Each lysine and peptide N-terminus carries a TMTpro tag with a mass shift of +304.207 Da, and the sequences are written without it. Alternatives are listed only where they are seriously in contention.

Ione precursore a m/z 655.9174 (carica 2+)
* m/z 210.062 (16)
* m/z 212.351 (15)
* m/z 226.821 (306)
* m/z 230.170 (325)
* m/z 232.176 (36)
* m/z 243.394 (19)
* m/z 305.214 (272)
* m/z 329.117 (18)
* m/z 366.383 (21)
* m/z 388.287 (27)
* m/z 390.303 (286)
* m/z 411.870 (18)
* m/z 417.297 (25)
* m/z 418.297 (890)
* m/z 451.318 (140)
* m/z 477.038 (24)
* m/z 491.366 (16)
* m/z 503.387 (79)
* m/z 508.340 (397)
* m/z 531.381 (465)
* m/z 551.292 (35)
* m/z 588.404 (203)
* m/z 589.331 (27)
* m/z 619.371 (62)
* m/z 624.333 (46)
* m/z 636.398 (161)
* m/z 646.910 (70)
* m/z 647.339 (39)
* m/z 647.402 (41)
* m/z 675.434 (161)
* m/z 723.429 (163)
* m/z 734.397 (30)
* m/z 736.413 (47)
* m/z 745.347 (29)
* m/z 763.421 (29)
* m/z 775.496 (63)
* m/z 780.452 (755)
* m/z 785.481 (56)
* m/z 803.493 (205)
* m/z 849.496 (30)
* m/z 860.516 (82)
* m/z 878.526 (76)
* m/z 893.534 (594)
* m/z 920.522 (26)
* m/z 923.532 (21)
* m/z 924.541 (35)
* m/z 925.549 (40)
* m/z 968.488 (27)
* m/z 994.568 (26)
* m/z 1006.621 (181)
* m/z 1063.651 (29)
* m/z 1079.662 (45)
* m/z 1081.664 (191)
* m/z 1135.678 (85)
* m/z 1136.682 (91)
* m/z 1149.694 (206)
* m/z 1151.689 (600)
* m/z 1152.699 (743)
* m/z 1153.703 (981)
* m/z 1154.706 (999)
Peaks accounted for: [(418.30, "b1"), (780.45, "y5"), (893.53, "y6"), (531.38, "b2"), (508.34, "y2"), (390.30, "a1"), (305.21, "cleaved tag"), (803.49, "b5"), (588.40, "b3"), (723.43, "y4"), (675.43, "b4"), (636.40, "y3"), (451.32, "y1"), (860.52, "b6"), (503.39, "a2"), (646.91, "precursor-H2O++"), (775.50, "a5"), (619.37, "y3-NH3"), (785.48, "b5-H2O"), (647.40, "precursor-NH3++"), (763.42, "y5-NH3")]
Candidate: LIGSQGK (0.99)
Modified residues: only the fixed ones
Error: -0.9 ppm
Share of listed intensity explained: 48%
Bonds covered: 6 of 6
Source protein: RNA-binding protein (Bd2626, Q6MJZ0)

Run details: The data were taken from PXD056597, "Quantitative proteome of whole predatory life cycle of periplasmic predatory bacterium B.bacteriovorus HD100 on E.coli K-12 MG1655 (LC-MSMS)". The sample was obtained from Bdellovibrio bacteriovorus HD100. Experimental condition: strain: HD100 and K-12 MG1655; material: cell pellet; genotype: wild type; medium: Ca/HEPES buffer. Cleavage enzyme: trypsin. Mass spectrometer used: Orbitrap Fusion Lumos.